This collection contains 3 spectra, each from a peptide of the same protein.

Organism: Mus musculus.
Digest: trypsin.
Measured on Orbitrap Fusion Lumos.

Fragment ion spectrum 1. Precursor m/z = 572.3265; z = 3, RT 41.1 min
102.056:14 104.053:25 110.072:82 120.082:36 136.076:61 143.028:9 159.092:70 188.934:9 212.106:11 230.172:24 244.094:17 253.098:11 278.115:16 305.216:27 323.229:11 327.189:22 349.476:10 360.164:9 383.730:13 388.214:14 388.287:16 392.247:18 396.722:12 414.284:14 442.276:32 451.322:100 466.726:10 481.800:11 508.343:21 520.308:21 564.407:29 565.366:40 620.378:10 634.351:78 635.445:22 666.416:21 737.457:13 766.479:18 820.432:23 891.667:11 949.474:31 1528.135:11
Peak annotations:
mz,ion
451.322,y1+ +K(tmtpro)
564.407,y2+ +I
635.445,y3+ +A
766.479,y4+ +M
392.247,b1+ +(tmtpro)-S
520.308,b2+ +Q
634.351,b3+ +N
820.432,b4+ +W
949.474,b5+ +E
102.056,E immonium
104.053,M immonium
159.092,W immonium
305.216,tag ion
Likeliest peptide: (tmtpro)-SQNWEMAIK(tmtpro) [good, 90%]

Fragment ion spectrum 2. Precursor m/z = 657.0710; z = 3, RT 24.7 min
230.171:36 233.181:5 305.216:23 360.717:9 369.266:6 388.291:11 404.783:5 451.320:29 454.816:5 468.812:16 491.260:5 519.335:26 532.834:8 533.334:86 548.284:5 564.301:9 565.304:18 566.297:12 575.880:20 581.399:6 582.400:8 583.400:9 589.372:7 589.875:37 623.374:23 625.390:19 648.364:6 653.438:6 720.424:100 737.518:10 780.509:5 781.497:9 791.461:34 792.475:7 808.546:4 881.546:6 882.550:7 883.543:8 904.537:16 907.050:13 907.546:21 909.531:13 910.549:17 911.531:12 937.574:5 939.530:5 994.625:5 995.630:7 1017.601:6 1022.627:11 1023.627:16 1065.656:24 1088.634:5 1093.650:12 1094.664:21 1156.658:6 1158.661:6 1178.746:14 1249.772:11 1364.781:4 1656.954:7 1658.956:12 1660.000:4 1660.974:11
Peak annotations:
mz,ion
451.320,y1+ +K(tmtpro)
623.374,y3+ +GD
720.424,y4+ +P
360.717,y4++
791.461,y5+ +A
904.537,y6+ +I
737.518,b1+ +(tmtpro)-K(tmtpro)
369.266,b1++
808.546,b2+ +A
404.783,b2++
468.812,b3++ +Q
1065.656,b4+ +E
533.334,b4++
1178.746,b5+ +I
589.875,b5++
1249.772,b6+ +A
625.390,b6++
305.216,tag ion
Likeliest peptide: (tmtpro)-K(tmtpro)AQEIAPGDK(tmtpro) [firm, 99%]

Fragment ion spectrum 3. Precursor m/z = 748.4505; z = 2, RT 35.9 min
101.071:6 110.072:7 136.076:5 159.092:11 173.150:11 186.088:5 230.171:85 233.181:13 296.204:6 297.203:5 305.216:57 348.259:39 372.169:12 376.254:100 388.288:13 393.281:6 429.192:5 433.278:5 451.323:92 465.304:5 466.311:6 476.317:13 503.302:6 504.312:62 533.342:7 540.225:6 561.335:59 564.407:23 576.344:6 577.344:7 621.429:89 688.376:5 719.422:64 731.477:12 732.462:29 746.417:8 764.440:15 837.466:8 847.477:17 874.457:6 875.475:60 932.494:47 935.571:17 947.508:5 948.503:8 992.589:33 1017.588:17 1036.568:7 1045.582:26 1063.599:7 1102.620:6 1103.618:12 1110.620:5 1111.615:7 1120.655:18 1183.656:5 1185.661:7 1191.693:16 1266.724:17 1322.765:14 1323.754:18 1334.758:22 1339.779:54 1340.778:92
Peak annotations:
mz,ion
451.323,y1+ +K(tmtpro)
564.407,y2+ +L
621.429,y3+ +G
935.571,y5+ +WQ
992.589,y6+ +G
1120.655,y7+ +Q
376.254,b1+ +(tmtpro)-A
504.312,b2+ +Q
561.335,b3+ +G
875.475,b5+ +WQ
932.494,b6+ +G
1045.582,b7+ +L
731.477,y4-H2O+
732.462,y4-NH3+
1103.618,y7-NH3+
348.259,a1+
476.317,a2+
533.342,a3+
847.477,a5+
1017.588,a7+
186.088,QG internal
372.169,QGW internal
429.192,GWQG internal
101.071,Q immonium
159.092,W immonium
305.216,tag ion
Likeliest peptide: (tmtpro)-AQGWQGLK(tmtpro) [firm, 99%]

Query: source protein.
Peptidyl-prolyl cis-trans isomerase D (Ppid, Q9CR16).

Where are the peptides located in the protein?
SQNWEMAIK (236-244), AQGWQGLK (314-321), KAQEIAPGDK (332-341).

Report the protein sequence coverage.
Coverage 7% (27/370 residues).